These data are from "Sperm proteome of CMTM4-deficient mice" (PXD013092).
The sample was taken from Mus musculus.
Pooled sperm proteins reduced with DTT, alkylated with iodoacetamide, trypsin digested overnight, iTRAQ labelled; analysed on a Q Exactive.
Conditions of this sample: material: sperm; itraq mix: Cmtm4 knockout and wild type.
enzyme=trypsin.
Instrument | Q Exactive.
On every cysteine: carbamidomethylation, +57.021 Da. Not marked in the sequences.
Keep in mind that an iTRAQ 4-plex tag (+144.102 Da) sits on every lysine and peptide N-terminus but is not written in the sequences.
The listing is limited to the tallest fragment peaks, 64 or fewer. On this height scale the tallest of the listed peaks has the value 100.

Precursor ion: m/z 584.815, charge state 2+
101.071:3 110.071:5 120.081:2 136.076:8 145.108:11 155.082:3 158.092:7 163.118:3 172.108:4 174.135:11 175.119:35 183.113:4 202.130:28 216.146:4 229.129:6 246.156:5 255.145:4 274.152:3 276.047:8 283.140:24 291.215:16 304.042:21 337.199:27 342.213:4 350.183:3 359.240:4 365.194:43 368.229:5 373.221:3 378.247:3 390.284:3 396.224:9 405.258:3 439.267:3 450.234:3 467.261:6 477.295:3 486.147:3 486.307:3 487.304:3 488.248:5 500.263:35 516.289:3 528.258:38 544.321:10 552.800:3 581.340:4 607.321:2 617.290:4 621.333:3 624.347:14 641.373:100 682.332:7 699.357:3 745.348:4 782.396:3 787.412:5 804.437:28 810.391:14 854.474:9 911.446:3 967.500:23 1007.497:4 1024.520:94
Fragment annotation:
  641.373 y6
  365.194 b2
  528.258 b3
  500.263 a3
  175.119 y1
  202.130 b1
  804.437 y7
  337.199 a2
  283.140 int(PGQ)
  967.500 y8
  624.347 y6-NH3
  810.391 b6
  145.108 cleaved tag
  174.135 a1
  544.321 y5
  396.224 int(PGQL)
  136.076 imm(Y)
  158.092 y1-NH3
  682.332 b5
  229.129 y2-NH3
  467.261 int(PGQLA)
  787.412 y7-NH3
  246.156 y2
  359.240 y3
  342.213 y3-NH3
  101.071 imm(Q)
  782.396 a6
  487.304 y4
  155.082 int(PG)
Best candidate: GYYPGQLAR
Chance of being right: 99%
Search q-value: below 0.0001 | Source protein: Protein SPMIP3 (SPMIP3, Q9DAA7) | Position in protein: 31-39 | Species: Mus musculus | Observed mass: 1167.615 Da | Order not fixed by the main ion series: none